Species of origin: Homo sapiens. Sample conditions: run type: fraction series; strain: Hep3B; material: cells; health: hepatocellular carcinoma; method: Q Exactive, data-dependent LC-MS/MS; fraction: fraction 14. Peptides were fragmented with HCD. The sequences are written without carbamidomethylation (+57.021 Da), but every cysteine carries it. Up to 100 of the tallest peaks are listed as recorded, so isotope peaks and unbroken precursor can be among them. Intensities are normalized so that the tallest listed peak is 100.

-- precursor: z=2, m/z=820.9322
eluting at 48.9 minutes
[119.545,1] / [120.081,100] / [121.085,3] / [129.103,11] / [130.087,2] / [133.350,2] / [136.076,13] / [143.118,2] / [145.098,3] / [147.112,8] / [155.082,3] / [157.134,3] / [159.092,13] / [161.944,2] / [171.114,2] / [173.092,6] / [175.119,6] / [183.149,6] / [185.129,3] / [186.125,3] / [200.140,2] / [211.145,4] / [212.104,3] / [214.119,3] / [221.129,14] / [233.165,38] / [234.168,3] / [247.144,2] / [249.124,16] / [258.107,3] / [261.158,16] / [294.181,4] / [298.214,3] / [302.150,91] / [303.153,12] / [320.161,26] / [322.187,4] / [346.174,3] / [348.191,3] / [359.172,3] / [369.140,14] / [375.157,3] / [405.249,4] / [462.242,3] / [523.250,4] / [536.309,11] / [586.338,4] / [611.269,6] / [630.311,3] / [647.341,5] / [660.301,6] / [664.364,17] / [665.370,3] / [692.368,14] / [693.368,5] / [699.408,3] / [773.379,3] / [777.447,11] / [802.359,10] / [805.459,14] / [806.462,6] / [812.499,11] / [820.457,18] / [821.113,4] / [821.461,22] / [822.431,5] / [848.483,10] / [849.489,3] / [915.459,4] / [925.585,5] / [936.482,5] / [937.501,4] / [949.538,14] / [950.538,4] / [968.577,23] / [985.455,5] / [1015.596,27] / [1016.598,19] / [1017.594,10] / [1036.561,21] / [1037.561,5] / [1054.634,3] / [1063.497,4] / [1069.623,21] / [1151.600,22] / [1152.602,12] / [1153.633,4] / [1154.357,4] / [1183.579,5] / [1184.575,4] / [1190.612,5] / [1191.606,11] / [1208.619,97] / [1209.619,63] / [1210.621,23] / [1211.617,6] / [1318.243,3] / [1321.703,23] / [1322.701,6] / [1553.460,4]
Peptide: ATFIGN[+0.9840]STAIQELFK (high)
Modified residues: deamidation on N6
Share of listed intensity explained: 65%
Precursor neutral mass: 1639.850 Da
Order not shown by the fragments: A1-T2, E12-L13
Matched peaks: 120.081 [immonium F], 121.085 [immonium F M+1], 129.103 [y1-H2O], 130.087 [y1-NH3], 143.118 [int(IG-CO)], 145.098 [a2], 147.112 [y1], 155.082 [b2-H2O], 157.134 [int(AI-CO)], 171.114 [int(IG)], 173.092 [b2], 185.129 [int(AI)], 221.129 [int(TF-CO)], 233.165 [int(FI-CO)], 234.168 [int(FI-CO) M+1], 249.124 [int(TF)], 258.107 [int(QE)], 261.158 [int(FI)], 294.181 [y2], 302.150 [b3-H2O], 303.153 [b3-H2O M+1], 320.161 [b3], 536.309 [y4], 647.341 [y5-NH3], 664.364 [y5], 665.370 [y5 M+1], 777.447 [y6], 848.483 [y7], 849.489 [y7 M+1], 949.538 [y8], 950.538 [y8 M+1], 1036.561 [y9], 1037.561 [y9 M+1], 1151.600 [y10], 1152.602 [y10 M+1], 1190.612 [y11-H2O], 1208.619 [y11], 1209.619 [y11 M+1], 1210.621 [y11 M+2], 1211.617 [y11 M+3], 1321.703 [y12], 1322.701 [y12 M+1]